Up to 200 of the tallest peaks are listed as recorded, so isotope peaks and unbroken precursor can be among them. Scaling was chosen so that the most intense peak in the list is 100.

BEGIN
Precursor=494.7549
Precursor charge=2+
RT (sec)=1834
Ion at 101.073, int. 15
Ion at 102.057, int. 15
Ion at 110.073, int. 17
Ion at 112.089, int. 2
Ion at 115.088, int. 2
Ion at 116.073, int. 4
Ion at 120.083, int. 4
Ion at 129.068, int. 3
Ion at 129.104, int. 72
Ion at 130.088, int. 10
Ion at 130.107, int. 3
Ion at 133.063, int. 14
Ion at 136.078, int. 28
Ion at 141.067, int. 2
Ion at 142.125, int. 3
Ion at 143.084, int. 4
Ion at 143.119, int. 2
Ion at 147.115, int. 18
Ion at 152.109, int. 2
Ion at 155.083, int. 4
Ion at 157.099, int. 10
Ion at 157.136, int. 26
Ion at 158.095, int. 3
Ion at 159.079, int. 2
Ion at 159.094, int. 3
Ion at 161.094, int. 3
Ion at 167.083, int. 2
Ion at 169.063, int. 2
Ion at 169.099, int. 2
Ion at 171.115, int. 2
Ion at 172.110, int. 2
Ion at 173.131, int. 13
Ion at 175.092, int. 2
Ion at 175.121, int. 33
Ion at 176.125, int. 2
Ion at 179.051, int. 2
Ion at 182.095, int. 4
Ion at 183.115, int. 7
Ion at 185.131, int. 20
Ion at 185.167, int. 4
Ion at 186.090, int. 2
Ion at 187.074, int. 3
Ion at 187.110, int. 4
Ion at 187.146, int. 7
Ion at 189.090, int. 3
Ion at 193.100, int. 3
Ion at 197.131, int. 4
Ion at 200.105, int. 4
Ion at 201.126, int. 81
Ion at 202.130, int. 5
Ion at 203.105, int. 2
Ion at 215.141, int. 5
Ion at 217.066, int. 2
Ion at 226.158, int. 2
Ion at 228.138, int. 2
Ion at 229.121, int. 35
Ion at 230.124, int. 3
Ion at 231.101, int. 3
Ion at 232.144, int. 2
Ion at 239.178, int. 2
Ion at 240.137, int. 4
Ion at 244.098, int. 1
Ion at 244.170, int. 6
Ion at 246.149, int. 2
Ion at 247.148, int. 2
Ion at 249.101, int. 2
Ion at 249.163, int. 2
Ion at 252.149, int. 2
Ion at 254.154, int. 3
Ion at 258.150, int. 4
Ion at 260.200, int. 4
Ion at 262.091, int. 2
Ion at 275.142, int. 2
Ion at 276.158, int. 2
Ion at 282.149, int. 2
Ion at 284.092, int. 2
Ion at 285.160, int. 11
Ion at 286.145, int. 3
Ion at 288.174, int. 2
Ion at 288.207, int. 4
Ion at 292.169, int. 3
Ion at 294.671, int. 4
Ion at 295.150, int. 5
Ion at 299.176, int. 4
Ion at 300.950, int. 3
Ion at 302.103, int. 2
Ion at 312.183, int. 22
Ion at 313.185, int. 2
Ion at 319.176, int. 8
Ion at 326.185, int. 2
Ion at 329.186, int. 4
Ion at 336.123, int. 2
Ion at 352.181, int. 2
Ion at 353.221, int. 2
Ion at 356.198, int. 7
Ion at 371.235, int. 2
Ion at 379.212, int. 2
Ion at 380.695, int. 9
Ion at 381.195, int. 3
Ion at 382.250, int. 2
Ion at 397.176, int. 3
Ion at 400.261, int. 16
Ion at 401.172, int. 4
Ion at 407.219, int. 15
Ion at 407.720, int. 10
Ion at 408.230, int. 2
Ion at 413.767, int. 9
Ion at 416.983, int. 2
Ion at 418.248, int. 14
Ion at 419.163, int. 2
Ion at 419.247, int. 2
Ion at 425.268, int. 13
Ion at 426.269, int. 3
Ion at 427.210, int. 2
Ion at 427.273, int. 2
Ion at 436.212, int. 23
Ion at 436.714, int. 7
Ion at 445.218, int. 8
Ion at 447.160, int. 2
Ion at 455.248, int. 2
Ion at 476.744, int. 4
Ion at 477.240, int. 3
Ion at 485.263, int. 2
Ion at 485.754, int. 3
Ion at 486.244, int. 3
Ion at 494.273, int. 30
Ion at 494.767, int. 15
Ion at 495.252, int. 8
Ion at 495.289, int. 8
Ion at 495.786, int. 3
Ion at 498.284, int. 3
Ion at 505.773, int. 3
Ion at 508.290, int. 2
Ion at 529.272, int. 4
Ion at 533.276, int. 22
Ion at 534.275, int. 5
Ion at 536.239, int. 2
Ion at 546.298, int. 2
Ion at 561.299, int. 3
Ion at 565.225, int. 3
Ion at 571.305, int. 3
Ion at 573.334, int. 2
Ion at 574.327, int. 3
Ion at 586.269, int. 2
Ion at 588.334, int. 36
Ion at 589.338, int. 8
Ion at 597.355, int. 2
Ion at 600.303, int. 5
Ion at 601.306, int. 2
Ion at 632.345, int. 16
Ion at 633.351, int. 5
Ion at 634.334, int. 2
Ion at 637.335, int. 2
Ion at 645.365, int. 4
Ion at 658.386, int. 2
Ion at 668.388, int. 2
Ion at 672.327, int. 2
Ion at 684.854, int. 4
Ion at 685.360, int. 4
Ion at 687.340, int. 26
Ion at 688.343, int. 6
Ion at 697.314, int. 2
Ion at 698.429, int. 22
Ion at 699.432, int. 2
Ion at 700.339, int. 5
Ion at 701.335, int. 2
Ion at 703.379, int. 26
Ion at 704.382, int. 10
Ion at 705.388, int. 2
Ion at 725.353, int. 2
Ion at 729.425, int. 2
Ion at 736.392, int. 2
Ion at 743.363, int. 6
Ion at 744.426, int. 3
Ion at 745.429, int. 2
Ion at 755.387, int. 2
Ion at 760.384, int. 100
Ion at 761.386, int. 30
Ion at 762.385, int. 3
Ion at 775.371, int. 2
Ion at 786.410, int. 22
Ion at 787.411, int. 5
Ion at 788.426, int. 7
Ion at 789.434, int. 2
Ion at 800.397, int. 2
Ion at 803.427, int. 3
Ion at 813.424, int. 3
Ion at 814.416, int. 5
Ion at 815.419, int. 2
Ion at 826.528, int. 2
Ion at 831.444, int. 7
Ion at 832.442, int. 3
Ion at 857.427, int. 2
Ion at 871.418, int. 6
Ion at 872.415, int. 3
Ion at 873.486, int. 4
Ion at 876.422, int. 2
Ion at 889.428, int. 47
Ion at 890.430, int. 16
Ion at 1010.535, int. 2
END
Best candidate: VEGDYIHR - 99%
Mods: none; Elemental formula: C43H65N13O14; Theoretical neutral mass: 987.4774 Da; Mass error: +18.0 ppm; Bond coverage: 7 of 7; Organism: Carnobacterium maltaromaticum; Precursor neutral mass: 987.495 Da; Order not fixed by the main ion series: none
Peaks accounted for:
102.057: immonium E
110.073: immonium H
112.089: immonium R-NH3
136.078: immonium Y
158.095: y1-NH3
159.079: internal-EG-CO
169.063: internal-EG-H2O
175.121: y1
176.125: y1 isotope
187.074: internal-EG
201.126: a2
202.130: a2 isotope
229.121: b2
230.124: b2 isotope
258.150: a3
284.092: internal-EGD-H2O
286.145: b3
294.671: y4++
302.103: internal-EGD
312.183: y2
313.185: y2 isotope
336.123: internal-GDY
352.181: y5++
380.695: y6++
381.195: y6++ isotope
401.172: b4
425.268: y3
426.269: y3 isotope
427.273: y3 2nd isotope
436.212: y7-H2O++
436.714: y7-H2O++ isotope
445.218: y7++
486.244: precursor-NH3++
571.305: y4-NH3
588.334: y4
589.338: y4 isotope
743.363: y6-NH3
760.384: y6
761.386: y6 isotope
762.385: y6 2nd isotope
871.418: y7-H2O
872.415: y7-H2O isotope
889.428: y7
890.430: y7 isotope

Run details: The sample: material: bacterial cells; medium: meat simulation medium; time: exponential growth phase. Digested with trypsin. MS instrument: Q Exactive HF-X | fragmentation: HCD.